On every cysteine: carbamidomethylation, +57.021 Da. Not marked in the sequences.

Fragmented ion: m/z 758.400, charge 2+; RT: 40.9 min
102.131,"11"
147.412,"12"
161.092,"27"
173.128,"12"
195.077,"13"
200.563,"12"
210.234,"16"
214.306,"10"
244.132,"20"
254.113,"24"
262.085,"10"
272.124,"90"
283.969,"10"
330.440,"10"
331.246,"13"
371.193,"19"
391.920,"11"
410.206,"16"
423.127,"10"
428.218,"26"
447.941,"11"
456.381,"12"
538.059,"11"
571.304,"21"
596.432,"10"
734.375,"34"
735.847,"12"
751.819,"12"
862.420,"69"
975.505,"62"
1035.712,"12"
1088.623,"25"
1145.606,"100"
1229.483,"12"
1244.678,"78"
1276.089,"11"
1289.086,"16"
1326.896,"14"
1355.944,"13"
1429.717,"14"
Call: [Acetyl]-TQVGLIQYANNPR, probability 99%
Monoisotopic mass: 1514.7841 Da
Intensity explained: 57%
Bond coverage: 6 of 12
From protein: Integrin alpha-2 (ITGA2, P17301)
Protein positions: 209-221
Protein's organism: Homo sapiens
Precursor neutral mass: 1514.785 Da
Stretches of unproven order: T1-Q2, Q7-Y8, A9-R13
Explained peaks: a_2 (244.13), b_2-H2O (254.11), b_2 (272.12), b_3 (371.19), b_4-H2O (410.21), b_4 (428.22), y_5 (571.30), y_7 (862.42), y_8 (975.51), y_10 (1145.61), y_11 (1244.68)

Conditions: The sample is from Homo sapiens. The proteins were cleaved with trypsin. The spectra were recorded with HCD fragmentation.